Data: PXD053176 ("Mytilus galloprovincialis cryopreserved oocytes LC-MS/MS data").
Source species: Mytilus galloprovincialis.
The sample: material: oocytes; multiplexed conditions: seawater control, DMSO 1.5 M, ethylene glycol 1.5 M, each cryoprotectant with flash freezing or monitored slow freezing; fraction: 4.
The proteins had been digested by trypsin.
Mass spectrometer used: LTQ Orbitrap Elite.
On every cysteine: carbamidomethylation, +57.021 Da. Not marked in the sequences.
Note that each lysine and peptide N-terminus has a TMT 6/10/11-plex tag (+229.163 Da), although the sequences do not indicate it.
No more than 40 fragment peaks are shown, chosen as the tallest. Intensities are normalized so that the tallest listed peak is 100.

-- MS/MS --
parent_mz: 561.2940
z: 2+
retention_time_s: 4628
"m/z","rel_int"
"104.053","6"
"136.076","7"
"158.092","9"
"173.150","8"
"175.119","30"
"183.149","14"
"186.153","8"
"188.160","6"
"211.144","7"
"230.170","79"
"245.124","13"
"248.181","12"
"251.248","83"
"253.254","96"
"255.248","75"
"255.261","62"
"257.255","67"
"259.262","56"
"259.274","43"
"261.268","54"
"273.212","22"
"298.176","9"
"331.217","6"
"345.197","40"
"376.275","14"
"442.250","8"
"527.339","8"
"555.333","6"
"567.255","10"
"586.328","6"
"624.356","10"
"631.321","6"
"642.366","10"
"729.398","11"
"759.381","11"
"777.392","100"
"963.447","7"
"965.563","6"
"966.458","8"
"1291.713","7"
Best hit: DPISSMSR
Confidence: 0.99
Formula: C43[13C]4H81N12[15N]O16S
Error: -1.3 ppm
Explained intensity: 35%
Bond coverage: 6 of 7
Taxon: Mytilus galloprovincialis
Observed mass: 1120.573 Da
Residues whose order the peaks leave open: M6-S7
Annotated peaks:
104.053	imm(M)
158.092	y1-NH3+
175.119	y1+
230.170	intact tag
245.124	y2-NH3+
298.176	int. PIS
345.197	b1+
442.250	b2+
527.339	a3+
555.333	b3+
567.255	y5+
624.356	b4-H2O+
642.366	b4+
729.398	b5+
759.381	y7-H2O+
777.392	y7+